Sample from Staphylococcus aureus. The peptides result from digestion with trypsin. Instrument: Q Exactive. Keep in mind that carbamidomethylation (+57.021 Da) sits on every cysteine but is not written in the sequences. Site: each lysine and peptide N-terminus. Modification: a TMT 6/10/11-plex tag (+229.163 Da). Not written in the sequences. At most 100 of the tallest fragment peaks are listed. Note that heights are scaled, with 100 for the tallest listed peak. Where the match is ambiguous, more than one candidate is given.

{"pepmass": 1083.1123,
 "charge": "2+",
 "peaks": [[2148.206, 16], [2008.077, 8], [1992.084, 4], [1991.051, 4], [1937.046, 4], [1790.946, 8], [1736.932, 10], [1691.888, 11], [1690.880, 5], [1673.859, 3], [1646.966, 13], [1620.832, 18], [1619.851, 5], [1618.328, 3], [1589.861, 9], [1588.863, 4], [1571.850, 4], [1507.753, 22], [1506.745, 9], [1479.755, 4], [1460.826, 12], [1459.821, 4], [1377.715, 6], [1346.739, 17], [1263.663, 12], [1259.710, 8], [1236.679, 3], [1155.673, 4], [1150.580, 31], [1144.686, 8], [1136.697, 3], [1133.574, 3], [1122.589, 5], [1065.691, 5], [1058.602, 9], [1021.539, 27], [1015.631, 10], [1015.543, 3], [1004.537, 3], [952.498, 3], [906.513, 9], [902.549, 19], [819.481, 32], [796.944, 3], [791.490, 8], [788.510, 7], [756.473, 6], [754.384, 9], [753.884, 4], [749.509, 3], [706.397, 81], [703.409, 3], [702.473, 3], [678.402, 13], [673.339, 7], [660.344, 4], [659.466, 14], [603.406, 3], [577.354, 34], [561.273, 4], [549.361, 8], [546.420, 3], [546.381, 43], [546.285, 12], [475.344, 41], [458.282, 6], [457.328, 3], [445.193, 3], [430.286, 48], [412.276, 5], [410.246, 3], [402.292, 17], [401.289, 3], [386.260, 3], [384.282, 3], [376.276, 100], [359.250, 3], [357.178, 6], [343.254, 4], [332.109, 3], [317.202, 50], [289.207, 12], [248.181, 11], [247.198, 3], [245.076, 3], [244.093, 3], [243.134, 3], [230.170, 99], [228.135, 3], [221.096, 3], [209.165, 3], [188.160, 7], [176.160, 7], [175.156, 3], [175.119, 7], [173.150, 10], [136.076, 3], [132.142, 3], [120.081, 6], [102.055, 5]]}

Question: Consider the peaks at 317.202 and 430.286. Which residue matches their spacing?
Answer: The residue matching the gap of 113.084 is leucine or isoleucine (L/I), residue mass 113.084.

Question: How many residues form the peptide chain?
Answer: A total of 15 residues.

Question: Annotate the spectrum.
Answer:
m/z 376.276: y(1) +K
m/z 475.344: y(2) +V
m/z 546.381: y(3) +A
m/z 659.466: y(4) +L
m/z 788.510: y(5) +E
m/z 902.549: y(6) +N
m/z 1015.631: y(7) +I
m/z 1144.686: y(8) +E
m/z 1259.710: y(9) +D
m/z 1346.739: y(10) +S
m/z 1459.821: y(11) +I
m/z 1588.863: y(12) +Q[Deamidated]
m/z 317.202: b(1) +S
m/z 430.286: b(2) +I
m/z 577.354: b(3) +F
m/z 706.397: b(4) +Q[Deamidated]
m/z 819.481: b(5) +I
m/z 906.513: b(6) +S
m/z 1021.539: b(7) +D
m/z 1150.580: b(8) +E
m/z 1263.663: b(9) +I
m/z 1377.715: b(10) +N
m/z 1506.745: b(11) +E
m/z 1619.851: b(12) +L
m/z 1690.880: b(13) +A
m/z 359.250: y(1)-17
m/z 1571.850: y(12)-17
m/z 412.276: b(2)-18
m/z 1673.859: b(13)-17
m/z 289.207: a(1)
m/z 402.292: a(2)
m/z 549.361: a(3)
m/z 678.402: a(4)
m/z 791.490: a(5)
m/z 1122.589: a(8)
m/z 228.135: int. IN
m/z 243.134: int. Q[Deamidated]I
m/z 244.093: int. NE
m/z 245.076: int. DE
m/z 332.109: int. SDE
m/z 357.178: int. EIN
m/z 445.193: int. Q[Deamidated]ISD
m/z 102.055: E immonium
m/z 120.081: F immonium
m/z 230.170: tag ion

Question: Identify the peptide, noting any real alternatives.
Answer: SIFQ[Deamidated]ISDEINELAVK
Assignment confidence: 99%